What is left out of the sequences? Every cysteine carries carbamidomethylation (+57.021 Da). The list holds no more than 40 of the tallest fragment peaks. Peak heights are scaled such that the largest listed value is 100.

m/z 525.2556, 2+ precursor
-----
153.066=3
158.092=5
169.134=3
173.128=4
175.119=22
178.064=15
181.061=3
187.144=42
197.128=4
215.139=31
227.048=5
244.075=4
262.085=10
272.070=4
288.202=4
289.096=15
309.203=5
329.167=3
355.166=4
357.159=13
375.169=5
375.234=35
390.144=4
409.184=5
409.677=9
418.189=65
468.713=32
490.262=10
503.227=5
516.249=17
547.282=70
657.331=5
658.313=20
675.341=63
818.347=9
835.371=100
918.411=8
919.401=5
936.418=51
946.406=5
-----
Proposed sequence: ITCQGDSLR
Confidence: 99%
Other possibilities: none found
PTMs: only the fixed ones; Molecular formula: C41H72N14O16S; Calculated monoisotopic mass: 1048.4971 Da; Mass error: -0.5 ppm; Observed mass: 1048.497 Da
Peak labels:
-----
153.066=3 [?]
158.092=5 [y1-NH3+]
169.134=3 [?]
173.128=4 [?]
175.119=22 [y1+]
178.064=15 [?]
181.061=3 [?]
187.144=42 [a2+]
197.128=4 [b2-H2O+]
215.139=31 [b2+]
227.048=5 [?]
244.075=4 [TC-H2O internal]
262.085=10 [TC internal]
272.070=4 [?]
288.202=4 [y2+]
289.096=15 [CQ internal]
309.203=5 [?]
329.167=3 [y6-H2O++]
355.166=4 [?]
357.159=13 [b3-H2O+]
375.169=5 [b3+]
375.234=35 [y3+]
390.144=4 [TCQ internal]
409.184=5 [y7-H2O++]
409.677=9 [y7-NH3++]
418.189=65 [y7++]
468.713=32 [y8++]
490.262=10 [y4+]
503.227=5 [b4+]
516.249=17 [precursor-H2O++]
547.282=70 [y5+]
657.331=5 [y6-H2O+]
658.313=20 [y6-NH3+]
675.341=63 [y6+]
818.347=9 [y7-NH3+]
835.371=100 [y7+]
918.411=8 [y8-H2O+]
919.401=5 [?]
936.418=51 [y8+]
946.406=5 [?]
-----

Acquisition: Sample details: material: plasma. The proteins were cleaved with trypsin. MS2 fragmentation method: HCD.